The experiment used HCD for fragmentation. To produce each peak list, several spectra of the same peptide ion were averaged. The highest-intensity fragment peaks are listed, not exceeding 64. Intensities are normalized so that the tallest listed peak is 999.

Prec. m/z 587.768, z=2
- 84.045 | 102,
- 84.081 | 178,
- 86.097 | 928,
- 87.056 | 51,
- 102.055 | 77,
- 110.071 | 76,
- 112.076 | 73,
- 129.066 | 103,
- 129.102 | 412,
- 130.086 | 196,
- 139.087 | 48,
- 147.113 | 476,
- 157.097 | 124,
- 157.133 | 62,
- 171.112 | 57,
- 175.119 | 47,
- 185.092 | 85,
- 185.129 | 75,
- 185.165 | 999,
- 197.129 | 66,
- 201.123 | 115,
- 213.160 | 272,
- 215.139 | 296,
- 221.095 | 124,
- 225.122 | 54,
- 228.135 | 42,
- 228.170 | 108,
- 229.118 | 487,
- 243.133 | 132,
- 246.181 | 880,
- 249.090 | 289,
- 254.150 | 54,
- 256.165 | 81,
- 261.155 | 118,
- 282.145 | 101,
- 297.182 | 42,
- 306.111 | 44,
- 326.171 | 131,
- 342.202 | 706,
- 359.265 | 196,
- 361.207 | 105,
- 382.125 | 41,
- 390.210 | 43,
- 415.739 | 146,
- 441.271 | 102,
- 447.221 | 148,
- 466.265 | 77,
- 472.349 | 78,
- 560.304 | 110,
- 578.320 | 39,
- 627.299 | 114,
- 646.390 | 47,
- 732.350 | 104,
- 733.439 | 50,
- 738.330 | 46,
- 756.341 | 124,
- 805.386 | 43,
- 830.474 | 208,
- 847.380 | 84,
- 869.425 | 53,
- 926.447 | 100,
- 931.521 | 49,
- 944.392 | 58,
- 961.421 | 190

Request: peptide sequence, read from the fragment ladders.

Taking the precursor at m/z 587.768 with its charge of 2+, we get a neutral mass of 1173.521 Da.

In the y series, reading runs from the C-terminus and begins at water plus a proton (19.018):
y1 147.113: +128.095 = K
y2 246.181: +99.068 = V
y3 361.207: +115.026 = D
y5 627.299: +266.092 = a gap (could be C + Y, or E + H, in either order)
y6 756.341: +129.042 = E
y7 869.425: +113.084 = L/I
y8 926.447: +57.022 = G
Last y ion to whole peptide (MH+): 248.08 = a gap (could be M(+15.99) + T, in either order)

Series: b; read from: N-terminus; start: a proton (1.007):
b2 249.090: +248.083 = a gap (could be M(+15.99) + T, in either order)
b3 306.111: +57.021 = G

Together the steps give <248.083>GLE<266.092>DVK, with each open stretch written as its mass. L = Leu or Ile.

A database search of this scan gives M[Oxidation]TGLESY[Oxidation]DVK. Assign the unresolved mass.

Gap 248.083 -> M[Oxidation]T (248.083)
Gap 266.092 -> SY[Oxidation] (266.090)
Total: 1173.522 Da calculated, 1173.521 Da from the precursor.

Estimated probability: 99%
Interpreted peaks: 84.045 imm(E-18), 84.081 imm(K-17), 86.097 imm(L/I), 102.055 imm(E), 129.102 y1-18, 130.086 y1-17, 147.113 y1, 185.092 b2-64, 221.095 a2, 228.170 y2-18, 246.181 y2, 249.090 b2, 306.111 b3, 361.207 y3, 382.125 internal SY[Oxidation]D, 627.299 y5, 738.330 y6-18, 756.341 y6, 869.425 y7, 926.447 y8